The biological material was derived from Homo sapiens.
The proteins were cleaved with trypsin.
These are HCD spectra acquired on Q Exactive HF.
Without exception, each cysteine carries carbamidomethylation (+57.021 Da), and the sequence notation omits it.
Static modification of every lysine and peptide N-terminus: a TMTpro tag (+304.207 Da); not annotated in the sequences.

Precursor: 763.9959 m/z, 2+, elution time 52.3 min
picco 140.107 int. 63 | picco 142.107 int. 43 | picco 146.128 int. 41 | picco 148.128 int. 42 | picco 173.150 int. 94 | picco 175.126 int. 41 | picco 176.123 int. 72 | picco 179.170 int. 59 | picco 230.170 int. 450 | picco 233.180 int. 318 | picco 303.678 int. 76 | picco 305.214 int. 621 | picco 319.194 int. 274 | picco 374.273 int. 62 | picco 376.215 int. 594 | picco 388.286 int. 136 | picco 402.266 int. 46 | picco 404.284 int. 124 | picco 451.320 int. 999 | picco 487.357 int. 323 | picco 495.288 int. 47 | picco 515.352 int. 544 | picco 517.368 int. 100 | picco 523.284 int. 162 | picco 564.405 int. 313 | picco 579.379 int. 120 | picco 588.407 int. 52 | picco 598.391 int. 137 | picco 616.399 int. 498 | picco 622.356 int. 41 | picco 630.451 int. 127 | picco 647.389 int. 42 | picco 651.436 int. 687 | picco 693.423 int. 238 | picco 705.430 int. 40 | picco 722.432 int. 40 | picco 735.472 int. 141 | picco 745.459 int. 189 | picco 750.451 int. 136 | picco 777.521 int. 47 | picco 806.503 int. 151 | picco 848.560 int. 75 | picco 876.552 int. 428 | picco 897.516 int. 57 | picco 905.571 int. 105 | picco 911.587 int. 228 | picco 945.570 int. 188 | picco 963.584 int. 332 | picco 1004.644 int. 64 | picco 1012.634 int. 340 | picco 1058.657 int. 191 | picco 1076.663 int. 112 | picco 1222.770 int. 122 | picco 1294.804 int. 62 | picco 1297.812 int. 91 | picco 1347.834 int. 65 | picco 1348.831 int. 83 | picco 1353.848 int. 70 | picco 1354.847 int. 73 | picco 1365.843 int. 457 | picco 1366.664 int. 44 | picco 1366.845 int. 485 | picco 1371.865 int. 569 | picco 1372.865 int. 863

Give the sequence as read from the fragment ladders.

With m/z 763.9959 and charge 2+, the precursor has a neutral mass of 1525.977 Da.

y-ion ladder, read starting at the C-terminus, from H2O plus a proton (19.018):
y1 451.320: +432.302 = K(+304.21)
y2 564.405: +113.085 = L/I
y3 651.436: +87.031 = S
y5 911.587: +260.151 = a gap that could be F + L/I
y6 1012.634: +101.047 = T
End of the y ladder to MH+: 514.35 = a gap that could be L/I + P, after taking off the terminal +304.21

Reading from the N-terminal end, the b series starts at a proton (1.007):
b1 402.266: +401.259 = P with the terminal +304.21
b2 515.352: +113.086 = L/I
b3 616.399: +101.047 = T
b5 876.552: +260.153 = a gap that could be F + L/I
b6 963.584: +87.032 = S
b7 1076.663: +113.079 = L/I
Mass difference, last b ion to MH+ minus H2O: 432.31 = K(+304.21)

The steps fix PLT{260.153}SLK, where a mass stands for residues that they leave open. Each L may be isoleucine.

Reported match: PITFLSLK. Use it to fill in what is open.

260.153: FL, 260.152 by calculation
Whole peptide: calculated 1525.973 Da, measured 1525.977.

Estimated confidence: 99%
Fragment assignments:
| m/z | ion |
|---|---|
| 451.320 | y1 |
| 651.436 | y3 |
| 305.214 | intact tag |
| 515.352 | b2 |
| 616.399 | b3 |
| 876.552 | b5 |
| 1012.634 | y6 |
| 963.584 | b6 |
| 487.357 | a2 |
| 564.405 | y2 |
| 911.587 | y5 |
| 1058.657 | b7-H2O |
| 745.459 | b4-H2O |
| 945.570 | b6-H2O |
| 598.391 | b3-H2O |
| 1076.663 | b7 |
| 848.560 | a5 |
| 374.273 | a1 |
| 588.407 | a3 |
| 402.266 | b1 |